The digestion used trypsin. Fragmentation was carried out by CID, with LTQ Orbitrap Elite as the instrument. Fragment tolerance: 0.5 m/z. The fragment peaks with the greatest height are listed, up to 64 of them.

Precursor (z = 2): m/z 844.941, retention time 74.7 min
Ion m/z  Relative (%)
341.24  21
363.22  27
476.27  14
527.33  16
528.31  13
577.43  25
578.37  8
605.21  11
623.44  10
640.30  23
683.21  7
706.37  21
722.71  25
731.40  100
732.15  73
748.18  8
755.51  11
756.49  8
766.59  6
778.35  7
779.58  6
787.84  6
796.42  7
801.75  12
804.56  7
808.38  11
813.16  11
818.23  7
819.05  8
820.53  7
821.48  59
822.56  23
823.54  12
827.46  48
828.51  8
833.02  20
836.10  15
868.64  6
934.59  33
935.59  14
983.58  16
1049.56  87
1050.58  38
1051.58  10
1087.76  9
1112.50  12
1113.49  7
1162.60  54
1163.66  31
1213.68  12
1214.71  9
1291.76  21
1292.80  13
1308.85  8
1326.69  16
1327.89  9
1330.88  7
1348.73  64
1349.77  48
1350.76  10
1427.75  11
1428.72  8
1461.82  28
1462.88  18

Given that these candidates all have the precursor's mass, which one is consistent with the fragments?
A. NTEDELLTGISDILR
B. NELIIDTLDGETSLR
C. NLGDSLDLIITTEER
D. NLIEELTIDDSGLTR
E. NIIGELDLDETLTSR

Answer: E (NIIGELDLDETLTSR).

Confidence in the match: 0.99
Ion assignments:
341.24  b3
363.22  y3
476.27  y4
527.33  b5
577.43  y5
578.37  y5 M+1
623.44  b6-NH3
640.30  b6
706.37  y6
731.40  y13 2+
755.51  b7
787.84  y14 2+
804.56  y7-NH3
821.48  y7
822.56  y7 M+1
836.10  precursor-H2O 2+
868.64  b8
934.59  y8
935.59  y8 M+1
983.58  b9
1049.56  y9
1050.58  y9 M+1
1112.50  b10
1113.49  b10 M+1
1162.60  y10
1163.66  y10 M+1
1213.68  b11
1214.71  b11 M+1
1291.76  y11
1292.80  y11 M+1
1326.69  b12
1327.89  b12 M+1
1348.73  y12
1349.77  y12 M+1
1427.75  b13
1428.72  b13 M+1
1461.82  y13
1462.88  y13 M+1